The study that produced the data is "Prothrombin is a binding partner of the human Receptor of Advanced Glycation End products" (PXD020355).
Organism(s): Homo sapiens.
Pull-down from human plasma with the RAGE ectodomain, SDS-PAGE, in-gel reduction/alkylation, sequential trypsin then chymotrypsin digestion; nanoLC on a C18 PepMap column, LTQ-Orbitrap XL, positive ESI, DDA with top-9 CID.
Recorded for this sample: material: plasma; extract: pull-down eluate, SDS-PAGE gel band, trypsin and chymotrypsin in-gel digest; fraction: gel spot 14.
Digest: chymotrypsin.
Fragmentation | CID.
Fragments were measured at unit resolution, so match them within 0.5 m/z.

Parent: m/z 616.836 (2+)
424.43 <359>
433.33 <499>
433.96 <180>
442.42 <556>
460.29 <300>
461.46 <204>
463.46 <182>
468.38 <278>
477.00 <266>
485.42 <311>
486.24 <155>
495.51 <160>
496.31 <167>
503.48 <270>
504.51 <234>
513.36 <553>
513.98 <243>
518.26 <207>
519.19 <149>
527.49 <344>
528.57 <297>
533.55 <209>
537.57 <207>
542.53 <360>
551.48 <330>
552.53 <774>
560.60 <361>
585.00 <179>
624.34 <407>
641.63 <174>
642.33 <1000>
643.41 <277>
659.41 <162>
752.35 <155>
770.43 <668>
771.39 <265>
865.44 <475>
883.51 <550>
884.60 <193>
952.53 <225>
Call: ERNIEKISML
Estimated confidence: 99%
Modified residues: none; Theoretical neutral mass: 1231.6595 Da; Matched intensity: 49%; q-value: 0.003; Order not fixed by the main ion series: R2-I4, S8-M9
Assignments: 442.42 b(7)++, 463.46 y(4), 496.31 b(4)-NH3, 513.36 b(4), 551.48 b(9)++, 552.53 y(9)++, 624.34 b(5)-H2O, 642.33 b(5), 643.41 b(5) 13C, 752.35 b(6)-H2O, 770.43 b(6), 771.39 b(6) 13C, 883.51 b(7), 884.60 b(7) 13C, 952.53 b(8)-H2O